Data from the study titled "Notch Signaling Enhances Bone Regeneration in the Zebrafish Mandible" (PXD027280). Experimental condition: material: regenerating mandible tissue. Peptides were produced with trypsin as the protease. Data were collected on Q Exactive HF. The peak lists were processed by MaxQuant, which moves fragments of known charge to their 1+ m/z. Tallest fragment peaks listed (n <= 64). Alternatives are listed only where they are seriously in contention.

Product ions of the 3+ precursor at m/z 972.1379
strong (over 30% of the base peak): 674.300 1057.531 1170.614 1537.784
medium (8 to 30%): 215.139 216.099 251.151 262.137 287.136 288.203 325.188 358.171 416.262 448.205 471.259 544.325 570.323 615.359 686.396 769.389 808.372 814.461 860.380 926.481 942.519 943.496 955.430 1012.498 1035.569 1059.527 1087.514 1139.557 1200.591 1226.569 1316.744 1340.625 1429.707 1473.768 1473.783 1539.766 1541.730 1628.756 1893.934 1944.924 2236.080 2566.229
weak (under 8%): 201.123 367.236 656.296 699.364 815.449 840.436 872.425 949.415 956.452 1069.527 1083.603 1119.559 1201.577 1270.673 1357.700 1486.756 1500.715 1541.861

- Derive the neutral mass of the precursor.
  2913.392 Da = 3 × (m/z − 1.00728).

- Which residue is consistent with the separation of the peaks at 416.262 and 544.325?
  The gap amounts to 128.063; the matching residue is glutamine (Q) at residue mass 128.059.

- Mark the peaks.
  y(2) 288.203, y(3) 416.262, y(4) 544.325, y(5) 615.359, y(6) 686.396, y(7) 814.461, y(8) 942.519, y(10) 1170.614, y(13) 1500.715, b(3) 287.136, b(4) 358.171, b(5) 471.259, b(6) 570.323, b(9) 926.481

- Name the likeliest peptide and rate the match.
  1. SAQALVDQLTSDGQNSEDIQQAAQQLR | fairly confident